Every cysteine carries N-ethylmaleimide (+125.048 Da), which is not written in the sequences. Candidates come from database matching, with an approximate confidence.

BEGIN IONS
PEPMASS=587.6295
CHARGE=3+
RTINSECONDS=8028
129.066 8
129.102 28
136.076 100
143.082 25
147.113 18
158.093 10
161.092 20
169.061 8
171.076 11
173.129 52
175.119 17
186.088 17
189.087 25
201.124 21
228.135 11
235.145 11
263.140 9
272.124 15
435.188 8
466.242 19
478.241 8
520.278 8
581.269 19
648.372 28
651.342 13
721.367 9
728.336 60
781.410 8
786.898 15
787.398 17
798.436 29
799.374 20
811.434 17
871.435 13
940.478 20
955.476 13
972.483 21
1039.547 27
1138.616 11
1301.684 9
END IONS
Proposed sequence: STDGVYVVEYPFKEK (0.99)
Modified residues: none
Elemental formula: C82H121N17O26
Precursor error: -0.1 ppm
Explained intensity: 54%
Observed mass: 1759.867 Da
Assigned peaks: 147.113 (y1), 648.372 (y5), 811.434 (y6), 940.478 (y7), 1039.547 (y8), 520.278 (y8 2+), 1138.616 (y9), 1301.684 (y10), 651.342 (y10 2+), 786.898 (y13 2+), 189.087 (b2), 129.102 (y1-H2O), 171.076 (b2-H2O), 799.374 (b14-NH3 2+), 161.092 (a2), 235.145 (int(VY-CO)), 263.140 (int(VY)), 272.124 (int(DGV)), 435.188 (int(DGVY)), 136.076 (Imm-Y), 787.398 (y13 2+ isotope)

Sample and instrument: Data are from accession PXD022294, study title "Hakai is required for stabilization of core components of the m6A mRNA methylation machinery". Organism(s): Drosophila melanogaster. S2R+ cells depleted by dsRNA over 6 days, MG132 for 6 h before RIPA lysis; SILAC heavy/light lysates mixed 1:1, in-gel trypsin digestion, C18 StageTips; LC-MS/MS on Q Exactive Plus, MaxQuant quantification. Recorded for this sample: strain: S2R+; material: cells; genotype: control knockdown (lacZ dsRNA). The protein sample was treated with trypsin for digestion. Acquired on Q Exactive Plus with HCD.